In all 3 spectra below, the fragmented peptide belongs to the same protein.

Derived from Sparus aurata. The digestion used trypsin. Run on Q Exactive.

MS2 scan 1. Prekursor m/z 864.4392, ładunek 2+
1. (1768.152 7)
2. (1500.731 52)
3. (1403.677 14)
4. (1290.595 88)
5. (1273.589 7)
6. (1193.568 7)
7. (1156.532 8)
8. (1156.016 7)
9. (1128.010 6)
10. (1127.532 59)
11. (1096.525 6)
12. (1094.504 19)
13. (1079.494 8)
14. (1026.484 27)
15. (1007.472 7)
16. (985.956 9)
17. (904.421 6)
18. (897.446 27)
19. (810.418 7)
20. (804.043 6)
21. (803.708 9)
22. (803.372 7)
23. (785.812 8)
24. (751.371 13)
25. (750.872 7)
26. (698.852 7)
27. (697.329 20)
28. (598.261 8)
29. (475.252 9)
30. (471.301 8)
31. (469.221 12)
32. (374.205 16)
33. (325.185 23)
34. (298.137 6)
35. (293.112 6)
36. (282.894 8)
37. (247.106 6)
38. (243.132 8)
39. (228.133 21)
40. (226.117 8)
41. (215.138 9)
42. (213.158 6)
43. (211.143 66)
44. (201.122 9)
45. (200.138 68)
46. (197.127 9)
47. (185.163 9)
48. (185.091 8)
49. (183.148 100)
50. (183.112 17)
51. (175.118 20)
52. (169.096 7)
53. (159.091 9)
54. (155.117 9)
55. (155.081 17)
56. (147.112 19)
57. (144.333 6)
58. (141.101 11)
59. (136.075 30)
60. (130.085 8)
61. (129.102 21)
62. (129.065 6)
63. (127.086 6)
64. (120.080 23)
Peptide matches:
1. NLPIYTESIVEMYR 0.99
Ion assignments: [(183.15, "LP-CO internal"), (1290.60, "y10"), (200.14, "a2"), (211.14, "LP internal"), (1127.53, "y9"), (1500.73, "y12"), (136.08, "imm. Y"), (897.45, "y7"), (1026.48, "y8"), (325.19, "b3"), (228.13, "b2"), (697.33, "y5"), (175.12, "y1"), (183.11, "SI-H2O internal"), (374.21, "PIY internal"), (1403.68, "y11"), (469.22, "y3"), (185.16, "IV-CO internal"), (475.25, "PIYT internal"), (201.12, "SI internal"), (598.26, "y4"), (810.42, "y6"), (750.87, "y12 2+"), (213.16, "IV internal")]

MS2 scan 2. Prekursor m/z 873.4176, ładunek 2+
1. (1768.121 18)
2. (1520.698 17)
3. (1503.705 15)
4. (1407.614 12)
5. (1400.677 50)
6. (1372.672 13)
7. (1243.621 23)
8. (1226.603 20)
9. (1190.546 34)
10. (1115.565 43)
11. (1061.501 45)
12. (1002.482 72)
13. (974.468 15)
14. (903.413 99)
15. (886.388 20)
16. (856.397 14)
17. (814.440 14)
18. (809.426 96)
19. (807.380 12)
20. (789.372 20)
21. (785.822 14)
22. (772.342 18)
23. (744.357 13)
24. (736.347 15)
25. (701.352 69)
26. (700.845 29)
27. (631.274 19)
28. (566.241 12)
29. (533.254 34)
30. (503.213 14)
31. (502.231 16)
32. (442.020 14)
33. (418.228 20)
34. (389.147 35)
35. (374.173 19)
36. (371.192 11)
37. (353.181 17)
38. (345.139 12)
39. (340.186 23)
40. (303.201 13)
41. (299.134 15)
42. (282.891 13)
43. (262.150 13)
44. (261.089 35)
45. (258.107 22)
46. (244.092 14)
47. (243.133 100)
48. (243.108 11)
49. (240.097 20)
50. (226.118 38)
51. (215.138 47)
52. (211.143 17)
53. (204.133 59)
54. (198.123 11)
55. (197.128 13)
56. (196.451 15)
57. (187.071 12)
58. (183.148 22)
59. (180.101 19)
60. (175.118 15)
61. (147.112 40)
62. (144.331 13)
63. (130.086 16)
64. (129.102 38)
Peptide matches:
1. LEMEQLVNQQDDVGK 0.90
Ion assignments: [(243.13, "b2"), (903.41, "y8"), (1002.48, "y9"), (204.13, "y2"), (215.14, "a2"), (1115.57, "y10"), (147.11, "y1"), (129.10, "y1-H2O"), (261.09, "EM internal"), (389.15, "MEQ internal"), (533.25, "y5"), (1243.62, "y11"), (258.11, "EQ internal"), (240.10, "EQ-H2O internal"), (418.23, "y4"), (789.37, "y7"), (886.39, "y8-NH3"), (1226.60, "y11-NH3"), (631.27, "b5"), (374.17, "b3"), (772.34, "y7-NH3"), (353.18, "EQL-H2O internal"), (130.09, "y1-NH3"), (502.23, "MEQL internal"), (1503.71, "y13"), (503.21, "b4"), (244.09, "QD internal"), (303.20, "y3"), (1372.67, "y12"), (744.36, "b6"), (243.11, "NQ internal"), (371.19, "EQL internal")]

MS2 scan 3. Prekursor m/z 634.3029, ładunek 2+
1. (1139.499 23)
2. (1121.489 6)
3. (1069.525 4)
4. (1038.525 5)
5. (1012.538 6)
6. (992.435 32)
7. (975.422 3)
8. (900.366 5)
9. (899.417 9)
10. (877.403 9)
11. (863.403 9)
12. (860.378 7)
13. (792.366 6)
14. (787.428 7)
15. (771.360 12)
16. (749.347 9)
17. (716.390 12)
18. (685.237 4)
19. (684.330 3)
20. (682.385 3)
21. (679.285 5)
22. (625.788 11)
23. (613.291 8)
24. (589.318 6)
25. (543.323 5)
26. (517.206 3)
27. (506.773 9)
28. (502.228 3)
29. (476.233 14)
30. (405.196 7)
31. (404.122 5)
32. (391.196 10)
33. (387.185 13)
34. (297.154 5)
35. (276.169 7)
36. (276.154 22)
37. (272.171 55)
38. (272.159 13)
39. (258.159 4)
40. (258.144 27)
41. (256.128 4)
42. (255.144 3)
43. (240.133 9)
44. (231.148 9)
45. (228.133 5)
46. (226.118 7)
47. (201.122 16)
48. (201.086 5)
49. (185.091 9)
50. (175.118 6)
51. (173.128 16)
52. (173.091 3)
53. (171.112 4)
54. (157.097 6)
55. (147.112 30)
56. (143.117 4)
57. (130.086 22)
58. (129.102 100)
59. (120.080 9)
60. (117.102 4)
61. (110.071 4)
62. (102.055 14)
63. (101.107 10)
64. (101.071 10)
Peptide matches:
1. KFDQC(cam)LAEEK 0.99
Ion assignments: [(129.10, "y1-H2O"), (147.11, "y1"), (258.14, "y2-H2O"), (1139.50, "y9"), (276.15, "y2"), (130.09, "y1-NH3"), (102.06, "imm. E"), (476.23, "y4"), (387.19, "y3-H2O"), (625.79, "parent-NH3 2+"), (391.20, "b3"), (101.11, "a1"), (101.07, "imm. Q"), (877.40, "y7"), (863.40, "b7"), (120.08, "imm. F"), (749.35, "y6"), (405.20, "y3"), (860.38, "y7-NH3"), (276.17, "b2"), (792.37, "b6"), (589.32, "y5"), (1121.49, "b9"), (679.29, "b5"), (404.12, "DQC(cam) internal"), (201.09, "AE internal"), (258.16, "b2-H2O"), (173.09, "AE-CO internal"), (517.21, "DQC(cam)L internal"), (502.23, "b4-NH3"), (975.42, "b8-NH3")]
Probably mixed in: SPAPQAPGGSSALK/2 at m/z 634.34, with b2 185.09, b3 256.13, y8 716.39, y9 787.43, y11 1012.54

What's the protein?
Myosin-10-like (myh14, A0A671X9Y8).